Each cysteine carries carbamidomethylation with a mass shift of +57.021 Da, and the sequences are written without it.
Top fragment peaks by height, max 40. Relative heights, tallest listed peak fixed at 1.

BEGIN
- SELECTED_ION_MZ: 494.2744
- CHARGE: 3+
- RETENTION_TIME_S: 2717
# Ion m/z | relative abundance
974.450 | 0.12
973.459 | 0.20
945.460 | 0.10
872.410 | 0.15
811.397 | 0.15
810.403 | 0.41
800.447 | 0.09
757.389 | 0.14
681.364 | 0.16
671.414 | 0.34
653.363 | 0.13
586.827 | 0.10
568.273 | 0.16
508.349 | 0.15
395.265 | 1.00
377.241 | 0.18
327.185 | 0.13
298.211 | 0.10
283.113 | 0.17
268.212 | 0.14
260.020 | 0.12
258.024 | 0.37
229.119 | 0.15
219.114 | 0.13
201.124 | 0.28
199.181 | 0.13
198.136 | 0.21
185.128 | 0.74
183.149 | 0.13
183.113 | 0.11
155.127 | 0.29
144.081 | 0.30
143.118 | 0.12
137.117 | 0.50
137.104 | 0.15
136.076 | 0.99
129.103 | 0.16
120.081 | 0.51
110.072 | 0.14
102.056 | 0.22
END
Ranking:
#1 TNR[Label:13C(6)15N(4)]EGLEYIPLR[Label:13C(6)15N(4)]	99%
Modifications: a heavy SILAC label on R3 and a heavy SILAC label on R12; Calculated mass: 1479.7949 Da; Intensity explained: 49%; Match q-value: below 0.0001
What each peak is: y3 395.265; Y immonium 136.076; y1 185.128; b7 810.403; y5 671.414; E immonium 102.056; y3++ 198.136; b8 973.459; b6 681.364; b5 568.273; y4 508.349; a6 653.363; y2 298.211

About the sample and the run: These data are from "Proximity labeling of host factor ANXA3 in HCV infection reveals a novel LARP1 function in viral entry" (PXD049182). Recorded for this sample: organism: Homo sapiens; hepatitis C virus; strain: Huh7.5; material: cell lysate streptavidin pull-down; extract: biotinylated proteins, streptavidin enrichment, in-gel trypsin digest. Cleaved with trypsin. The instrument was Q Exactive, and the fragmentation method was HCD.